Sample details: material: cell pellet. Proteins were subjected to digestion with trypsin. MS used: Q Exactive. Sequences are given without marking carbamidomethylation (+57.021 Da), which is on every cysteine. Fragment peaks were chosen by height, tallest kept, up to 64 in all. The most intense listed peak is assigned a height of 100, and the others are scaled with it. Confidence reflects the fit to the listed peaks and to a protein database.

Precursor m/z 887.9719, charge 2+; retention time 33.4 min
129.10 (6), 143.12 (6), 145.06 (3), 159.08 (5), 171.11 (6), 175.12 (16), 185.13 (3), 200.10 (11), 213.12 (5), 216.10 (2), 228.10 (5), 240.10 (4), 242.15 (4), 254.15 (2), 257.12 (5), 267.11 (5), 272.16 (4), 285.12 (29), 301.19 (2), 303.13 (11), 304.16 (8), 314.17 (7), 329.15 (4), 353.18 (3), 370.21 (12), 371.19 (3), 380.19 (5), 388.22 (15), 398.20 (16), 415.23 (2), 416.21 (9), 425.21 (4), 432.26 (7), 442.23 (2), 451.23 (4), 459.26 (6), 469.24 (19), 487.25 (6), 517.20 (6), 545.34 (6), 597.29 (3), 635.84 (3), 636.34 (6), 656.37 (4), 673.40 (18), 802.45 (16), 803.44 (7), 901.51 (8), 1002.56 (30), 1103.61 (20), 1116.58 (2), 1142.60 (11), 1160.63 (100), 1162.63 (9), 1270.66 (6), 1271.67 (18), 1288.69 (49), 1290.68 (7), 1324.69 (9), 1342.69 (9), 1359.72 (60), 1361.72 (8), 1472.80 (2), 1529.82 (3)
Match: SGTGLAQGTTVEQLKER
How sure: 99%
Modified residues: none
Theoretical neutral mass: 1773.9221 Da
Error: +4.0 ppm
Backbone bonds with an ion: 15 of 16
Observed mass: 1773.929 Da
Identified fragments:
129.10 6 unknown
143.12 6 int. GL-CO
145.06 3 b_2
159.08 5 int. GT
171.11 6 int. GL
175.12 16 y_1
185.13 3 int. LA
200.10 11 int. AQ
213.12 5 unknown
216.10 2 int. GTG
228.10 5 b_3-H2O
240.10 4 unknown
242.15 4 int. QL
254.15 2 int. TGL-H2O
257.12 5 int. AQG
267.11 5 unknown
272.16 4 int. TGL
285.12 29 b_4-H2O
301.19 2 unknown
303.13 11 b_4
304.16 8 y_2
314.17 7 unknown
329.15 4 unknown
353.18 3 int. EQL-H2O
370.21 12 int. GLAQ
371.19 3 int. EQL
380.19 5 unknown
388.22 15 a_5
398.20 16 b_5-H2O
415.23 2 y_3-NH3
416.21 9 b_5
425.21 4 unknown
432.26 7 y_3
442.23 2 unknown
451.23 4 unknown
459.26 6 a_6
469.24 19 b_6-H2O
487.25 6 b_6
517.20 6 unknown
545.34 6 y_4
597.29 3 unknown
635.84 3 y_11-H2O++
636.34 6 y_11-NH3++
656.37 4 y_5-NH3
673.40 18 y_5
802.45 16 y_6
803.44 7 unknown
901.51 8 y_7
1002.56 30 y_8
1103.61 20 y_9
1116.58 2 unknown
1142.60 11 unknown
1160.63 100 y_10
1162.63 9 unknown
1270.66 6 unknown
1271.67 18 y_11-NH3
1288.69 49 y_11
1290.68 7 unknown
1324.69 9 unknown
1342.69 9 y_12-NH3
1359.72 60 y_12
1361.72 8 unknown
1472.80 2 y_13
1529.82 3 y_14